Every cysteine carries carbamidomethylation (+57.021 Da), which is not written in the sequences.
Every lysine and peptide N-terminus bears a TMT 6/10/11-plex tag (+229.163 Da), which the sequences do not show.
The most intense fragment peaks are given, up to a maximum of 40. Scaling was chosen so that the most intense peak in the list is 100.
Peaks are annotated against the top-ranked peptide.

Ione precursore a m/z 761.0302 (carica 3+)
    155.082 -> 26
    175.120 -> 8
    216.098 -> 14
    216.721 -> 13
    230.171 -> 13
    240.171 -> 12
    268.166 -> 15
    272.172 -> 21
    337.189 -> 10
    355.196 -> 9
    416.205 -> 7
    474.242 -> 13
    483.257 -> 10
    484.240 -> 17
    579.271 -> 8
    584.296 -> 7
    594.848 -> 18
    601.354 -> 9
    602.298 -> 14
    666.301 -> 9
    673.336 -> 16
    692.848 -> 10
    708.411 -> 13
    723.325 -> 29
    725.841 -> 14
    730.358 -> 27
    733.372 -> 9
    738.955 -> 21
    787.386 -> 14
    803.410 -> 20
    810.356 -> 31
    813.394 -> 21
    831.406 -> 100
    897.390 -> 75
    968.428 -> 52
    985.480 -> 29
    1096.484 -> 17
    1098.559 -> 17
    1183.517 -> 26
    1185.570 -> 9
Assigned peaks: b6+ (831.41) | y8+ (897.39) | y9+ (968.43) | y7+ (810.36) | b8+ (985.48) | y6+ (723.33) | b5+ (730.36) | y11+ (1183.52) | int PG (155.08) | b6-H2O+ (813.39) | y2+ (272.17) | a6+ (803.41) | y10+ (1096.48) | b9+ (1098.56) | b4+ (673.34) | int PGL (268.17) | y14++ (725.84) | int SQ (216.10) | b3+ (602.30) | tag ion (230.17) | b2+ (474.24) | int PGLSQ (483.26) | int PGLS (355.20) | y5+ (666.30) | y1+ (175.12) | y4+ (579.27)
Putative IDs:
* EDQAGTPGLSQASSGSCFPR | high
Calculated mass: 2280.0644 Da
Share of listed intensity explained: 79%
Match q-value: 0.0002
Protein match: Splicing factor, arginine/serine-rich 14 (Predicted) (Sugp2, A6KA71)
Position in protein: 917-936
Protein's organism: Rattus norvegicus
Precursor neutral mass: 2280.069 Da

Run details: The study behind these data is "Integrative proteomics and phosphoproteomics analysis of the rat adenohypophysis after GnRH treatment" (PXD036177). The sample analysed here came from Rattus norvegicus. The protease here was trypsin. The mass spectrometer used was Q Exactive HF, with HCD as the fragmentation method.